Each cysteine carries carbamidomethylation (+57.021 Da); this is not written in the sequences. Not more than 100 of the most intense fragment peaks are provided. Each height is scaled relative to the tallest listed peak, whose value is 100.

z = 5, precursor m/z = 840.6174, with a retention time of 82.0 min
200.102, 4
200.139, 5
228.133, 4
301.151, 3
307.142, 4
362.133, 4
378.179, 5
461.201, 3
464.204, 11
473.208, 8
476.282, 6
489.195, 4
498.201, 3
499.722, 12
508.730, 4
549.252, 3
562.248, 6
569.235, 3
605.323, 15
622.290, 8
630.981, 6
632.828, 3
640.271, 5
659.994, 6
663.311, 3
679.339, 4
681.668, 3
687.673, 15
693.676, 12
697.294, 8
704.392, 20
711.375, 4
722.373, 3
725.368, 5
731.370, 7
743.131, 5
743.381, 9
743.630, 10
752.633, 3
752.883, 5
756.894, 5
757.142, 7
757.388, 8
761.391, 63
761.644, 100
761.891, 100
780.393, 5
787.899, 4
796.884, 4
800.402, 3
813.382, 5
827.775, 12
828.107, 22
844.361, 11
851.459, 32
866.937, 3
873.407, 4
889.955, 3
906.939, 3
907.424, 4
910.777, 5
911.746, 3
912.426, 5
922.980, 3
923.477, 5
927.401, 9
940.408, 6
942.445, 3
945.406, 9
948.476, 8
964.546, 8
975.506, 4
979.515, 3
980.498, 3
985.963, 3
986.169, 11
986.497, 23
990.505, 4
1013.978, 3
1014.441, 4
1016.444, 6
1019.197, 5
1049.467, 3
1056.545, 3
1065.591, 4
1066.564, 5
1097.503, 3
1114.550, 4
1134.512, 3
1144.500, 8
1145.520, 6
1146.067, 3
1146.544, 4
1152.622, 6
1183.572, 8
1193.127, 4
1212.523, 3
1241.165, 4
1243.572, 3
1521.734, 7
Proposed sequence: [Carbamyl]-PPMEAAGFTAQVIILNHPGQISAGYAPVLDCHTAHIACK, 0.99
Molecular formula: C185H288N52O54S3
Theoretical neutral mass: 4198.0551 Da
Error: -1.1 ppm
Matched intensity: 19%
Measured neutral mass: 4198.051 Da
Labelled peaks: 307.142 is y2, 378.179 is y3, 498.201 is b4, 549.252 is y9++, 569.235 is b5, 640.271 is b6, 663.311 is y11++, 697.294 is b7, 796.884 is y14++, 800.402 is y7, 844.361 is b8, 906.939 is y16++, 910.777 is y25+++, 927.401 is b9-H2O, 942.445 is y17++, 945.406 is b9, 948.476 is y26+++, 985.963 is y18++, 986.169 is y27+++, 986.497 is y27+++ 13C, 1016.444 is b10, 1019.197 is y28+++, 1097.503 is y9, 1144.500 is b11, 1183.572 is y22++, 1212.523 is y10, 1243.572 is b12, 1521.734 is y13

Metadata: The specimen is from Homo sapiens. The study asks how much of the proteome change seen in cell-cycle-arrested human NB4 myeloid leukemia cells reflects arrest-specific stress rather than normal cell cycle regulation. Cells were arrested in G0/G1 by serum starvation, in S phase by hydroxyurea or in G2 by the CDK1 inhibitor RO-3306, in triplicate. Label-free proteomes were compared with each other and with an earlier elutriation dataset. Fragmentation used: HCD.